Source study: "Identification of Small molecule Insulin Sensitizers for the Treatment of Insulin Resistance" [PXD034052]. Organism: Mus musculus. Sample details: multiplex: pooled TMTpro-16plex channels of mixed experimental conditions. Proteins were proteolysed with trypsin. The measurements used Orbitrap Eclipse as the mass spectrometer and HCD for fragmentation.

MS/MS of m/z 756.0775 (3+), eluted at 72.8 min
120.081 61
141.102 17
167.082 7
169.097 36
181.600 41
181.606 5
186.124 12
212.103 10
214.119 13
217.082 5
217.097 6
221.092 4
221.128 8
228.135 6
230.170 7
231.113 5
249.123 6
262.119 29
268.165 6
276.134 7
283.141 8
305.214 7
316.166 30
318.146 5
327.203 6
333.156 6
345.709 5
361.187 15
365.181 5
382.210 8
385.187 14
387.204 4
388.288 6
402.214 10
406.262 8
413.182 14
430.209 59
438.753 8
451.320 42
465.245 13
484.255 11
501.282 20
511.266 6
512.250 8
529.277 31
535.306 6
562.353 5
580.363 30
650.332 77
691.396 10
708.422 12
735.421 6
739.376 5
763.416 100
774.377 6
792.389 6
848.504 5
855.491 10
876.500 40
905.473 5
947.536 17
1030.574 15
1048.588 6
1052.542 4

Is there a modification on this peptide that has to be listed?
Yes. Reportable: a TMTpro tag on the N-terminus and a TMTpro tag on K14.

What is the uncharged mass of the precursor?
2265.211 Da, which is the difference m/z − 1.00728 multiplied by 3.

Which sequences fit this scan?
(+304.21)-TEDLLATFSEFQEK(+304.21)
Posterior probability: 99%

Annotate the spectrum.
imm. F 120.081; int(SE) 217.082; int(TF-CO) 221.128; int(TF-H2O) 231.113; int(TF) 249.123; int(FQ) 276.134; cleaved tag 305.214; y3-H2O(2+) 345.709; b1 406.262; y1 451.320; y5-NH3(2+) 484.255; b2 535.306; y2-H2O 562.353; y2 580.363; b3 650.332; y3-NH3 691.396; y3 708.422; a4 735.421; b4 763.416; a5 848.504; y4 855.491; b5 876.500; b6 947.536; b7-H2O 1030.574; b7 1048.588